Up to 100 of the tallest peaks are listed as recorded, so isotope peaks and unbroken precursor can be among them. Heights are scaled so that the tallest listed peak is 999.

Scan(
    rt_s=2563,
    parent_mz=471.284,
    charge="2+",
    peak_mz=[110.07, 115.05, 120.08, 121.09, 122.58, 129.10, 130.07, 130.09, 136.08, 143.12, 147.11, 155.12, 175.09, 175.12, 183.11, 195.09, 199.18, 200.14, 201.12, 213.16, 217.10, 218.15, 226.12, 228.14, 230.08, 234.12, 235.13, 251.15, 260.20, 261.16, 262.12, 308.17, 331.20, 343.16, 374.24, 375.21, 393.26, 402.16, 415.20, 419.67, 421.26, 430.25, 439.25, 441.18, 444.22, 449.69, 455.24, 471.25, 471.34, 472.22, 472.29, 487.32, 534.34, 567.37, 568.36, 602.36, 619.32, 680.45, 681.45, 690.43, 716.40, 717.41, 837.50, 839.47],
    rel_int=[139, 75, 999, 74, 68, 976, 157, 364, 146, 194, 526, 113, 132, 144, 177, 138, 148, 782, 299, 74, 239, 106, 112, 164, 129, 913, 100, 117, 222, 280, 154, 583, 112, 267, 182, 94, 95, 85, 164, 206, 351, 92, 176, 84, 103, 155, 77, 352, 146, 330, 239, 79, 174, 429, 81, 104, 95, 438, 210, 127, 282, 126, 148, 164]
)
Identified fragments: 147.11 is y1 +K, 260.20 is y2 +I, 567.37 is y5 +GHL, 680.45 is y6 +L, 262.12 is b2 +NF, 375.21 is b3 +L, 129.10 is y1-H2O, 130.09 is y1-NH3, 415.20 is b4-NH3, 234.12 is a2, 308.17 is internal LGH, 421.26 is internal LGHL, 455.24 is internal FLGH, 110.07 is Imm-H, 120.08 is Imm-F, 121.09 is Imm-F 13C, 235.13 is a2 13C
Best candidate: NFLGHLIK (prob. 0.85)
Elemental formula: C45H72N12O10 | Calculated mass: 940.5494 Da | Bonds covered: 4 of 7 | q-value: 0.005 | Taxon: Saccharomyces cerevisiae | Precursor neutral mass: 940.553 Da | Residues whose order the peaks leave open: N1-F2, G4-L6

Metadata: Species: Saccharomyces cerevisiae. Conditions of this sample: material: mitochondria; genotype: wild type; method: Orbitrap Exploris 480, DDA positive mode. Digestion: trypsin. Tandem mass spectra were obtained by HCD.